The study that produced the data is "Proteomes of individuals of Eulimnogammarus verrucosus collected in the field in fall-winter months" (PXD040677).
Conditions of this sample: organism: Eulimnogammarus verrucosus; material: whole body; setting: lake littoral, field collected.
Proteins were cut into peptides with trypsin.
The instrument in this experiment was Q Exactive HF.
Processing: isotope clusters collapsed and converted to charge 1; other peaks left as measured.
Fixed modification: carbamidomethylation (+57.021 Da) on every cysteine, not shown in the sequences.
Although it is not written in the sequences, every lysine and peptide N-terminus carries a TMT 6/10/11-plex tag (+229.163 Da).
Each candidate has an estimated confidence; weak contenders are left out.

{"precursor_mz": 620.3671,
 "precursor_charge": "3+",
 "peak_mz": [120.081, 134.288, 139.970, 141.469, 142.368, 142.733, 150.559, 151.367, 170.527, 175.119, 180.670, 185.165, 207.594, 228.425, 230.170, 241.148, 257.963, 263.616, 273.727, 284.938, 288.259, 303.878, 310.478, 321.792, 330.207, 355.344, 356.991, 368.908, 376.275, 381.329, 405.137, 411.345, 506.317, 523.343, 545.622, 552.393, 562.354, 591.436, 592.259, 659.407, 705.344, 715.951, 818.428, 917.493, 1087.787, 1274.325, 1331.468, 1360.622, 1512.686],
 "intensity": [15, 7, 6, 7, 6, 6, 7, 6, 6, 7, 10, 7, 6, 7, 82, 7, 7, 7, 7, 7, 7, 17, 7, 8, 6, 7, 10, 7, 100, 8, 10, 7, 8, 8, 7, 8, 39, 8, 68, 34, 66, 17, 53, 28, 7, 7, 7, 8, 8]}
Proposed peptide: CSDLIVLGLPWK 0.99
Mods: only the fixed ones | Chemical formula: C81[13C]8H145N17[15N]2O21S | Calculated mass: 1858.0792 Da | Bonds covered: 7 of 11 | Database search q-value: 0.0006 | Residues whose order the peaks leave open: C1-D3, L7-L9
Labelled peaks: 376.275: y1 | 562.354: y2 | 659.407: y3 | 330.207: y3++ | 592.259: b3 | 705.344: b4 | 818.428: b5 | 917.493: b6 | 230.170: cleaved tag